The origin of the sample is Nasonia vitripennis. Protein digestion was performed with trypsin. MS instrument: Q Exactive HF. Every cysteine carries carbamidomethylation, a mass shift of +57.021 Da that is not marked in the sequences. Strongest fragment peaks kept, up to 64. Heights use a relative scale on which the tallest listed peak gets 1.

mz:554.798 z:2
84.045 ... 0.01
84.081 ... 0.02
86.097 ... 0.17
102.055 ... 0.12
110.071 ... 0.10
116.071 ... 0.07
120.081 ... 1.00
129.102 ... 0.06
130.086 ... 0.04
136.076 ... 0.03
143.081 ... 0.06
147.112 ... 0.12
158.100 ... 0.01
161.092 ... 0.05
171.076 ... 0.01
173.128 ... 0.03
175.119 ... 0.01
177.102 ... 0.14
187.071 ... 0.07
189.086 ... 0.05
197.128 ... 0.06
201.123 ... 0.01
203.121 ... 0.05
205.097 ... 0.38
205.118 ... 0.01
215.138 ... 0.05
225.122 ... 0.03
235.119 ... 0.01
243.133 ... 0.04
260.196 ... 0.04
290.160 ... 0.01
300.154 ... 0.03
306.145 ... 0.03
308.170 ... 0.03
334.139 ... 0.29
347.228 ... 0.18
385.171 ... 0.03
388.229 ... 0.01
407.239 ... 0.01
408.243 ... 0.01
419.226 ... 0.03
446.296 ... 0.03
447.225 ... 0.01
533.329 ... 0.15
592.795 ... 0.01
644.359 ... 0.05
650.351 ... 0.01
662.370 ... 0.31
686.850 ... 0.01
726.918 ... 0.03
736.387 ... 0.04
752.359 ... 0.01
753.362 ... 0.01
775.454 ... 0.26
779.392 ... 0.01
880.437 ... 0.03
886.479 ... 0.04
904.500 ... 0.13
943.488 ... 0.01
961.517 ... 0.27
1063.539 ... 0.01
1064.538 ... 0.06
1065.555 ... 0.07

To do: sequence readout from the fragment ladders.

The precursor m/z of 554.798 at charge 2+ translates to a neutral mass of 1107.581 Da.

From a start of water plus a proton (19.018), the y ions read from the C-terminal end:
y1 147.112: +128.094 = K
y2 260.196: +113.084 = L/I
y3 347.228: +87.032 = S
y4 446.296: +99.068 = V
y5 533.329: +87.033 = S
y6 662.370: +129.041 = E
y7 775.454: +113.084 = L/I
y8 904.500: +129.046 = E
y9 961.517: +57.017 = G
The gap from the last y ion to the whole peptide (MH+) is 147.07, which corresponds to F

b series, read from the N-terminus, starting from a proton (1.007):
b2 205.097: +204.090 = a gap that fits F + G (order open)
b3 334.139: +129.042 = E
b4 447.225: +113.086 = L/I

The matched sequence, FGEIESVSIK, has a theoretical mass of 1107.581 Da. The steps do not tell L from I, so the letters chosen there are not shown by the ladders.

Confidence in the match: firm
Explained peaks: 147.112 y1 | 260.196 y2 | 347.228 y3 | 446.296 y4 | 533.329 y5 | 662.370 y6 | 775.454 y7 | 388.229 y7^2+ | 904.500 y8 | 961.517 y9 | 205.097 b2 | 334.139 b3 | 447.225 b4 | 129.102 y1-H2O | 130.086 y1-NH3 | 644.359 y6-H2O | 886.479 y8-H2O | 177.102 a2 | 306.145 a3 | 419.226 a4 | 173.128 internal SI-CO | 187.071 internal GE | 201.123 internal SI | 215.138 internal EI-CO | 225.122 internal EI-H2O | 243.133 internal EI | 300.154 internal GEI | 84.045 immonium E-H2O | 84.081 immonium K-NH3 | 86.097 immonium L/I | 102.055 immonium E | 120.081 immonium F